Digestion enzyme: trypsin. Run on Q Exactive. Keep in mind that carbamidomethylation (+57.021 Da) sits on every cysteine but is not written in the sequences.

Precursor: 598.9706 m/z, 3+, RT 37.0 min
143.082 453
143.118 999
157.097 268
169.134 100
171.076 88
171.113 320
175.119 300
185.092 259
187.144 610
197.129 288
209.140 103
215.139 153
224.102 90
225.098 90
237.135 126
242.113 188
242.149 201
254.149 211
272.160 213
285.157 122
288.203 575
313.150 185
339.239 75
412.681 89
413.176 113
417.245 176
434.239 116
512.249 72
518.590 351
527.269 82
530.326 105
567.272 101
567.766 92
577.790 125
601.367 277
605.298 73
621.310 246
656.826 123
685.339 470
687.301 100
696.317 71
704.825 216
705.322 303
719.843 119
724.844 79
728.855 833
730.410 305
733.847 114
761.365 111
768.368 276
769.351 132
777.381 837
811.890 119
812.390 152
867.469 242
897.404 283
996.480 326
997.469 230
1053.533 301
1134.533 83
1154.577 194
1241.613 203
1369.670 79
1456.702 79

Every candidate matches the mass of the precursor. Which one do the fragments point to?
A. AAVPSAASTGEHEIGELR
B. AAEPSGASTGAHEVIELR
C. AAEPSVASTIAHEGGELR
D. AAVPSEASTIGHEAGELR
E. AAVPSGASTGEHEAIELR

AAVPSGASTGEHEAIELR, choice E. Ion types: b and y; matched: 10 for A, 5 for B, 4 for C, 10 for D and 22 for E.

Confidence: 99%
Assignments: int(AV-CO) (143.118), y15++ (777.381), y14++ (728.855), y2 (288.203), y13++ (685.339), b2 (143.082), y15+++ (518.590), int(AV) (171.113), y6 (730.410), y9 (1053.533), y1 (175.119), int(VP) (197.129), y5 (601.367), y15-H2O++ (768.368), int(PS-CO) (157.097), int(PS) (185.092), y11++ (621.310), y7 (867.469), y11 (1241.613), b3 (242.149), y10 (1154.577), int(PSG) (242.113), int(PSGA) (313.150), y3 (417.245), y10++ (577.790), y12++ (656.826), y14-H2O++ (719.843), y7++ (434.239), y4 (530.326), int(VP-CO) (169.134), int(PSG-H2O) (224.102), y9++ (527.269), y13 (1369.670), y14 (1456.702)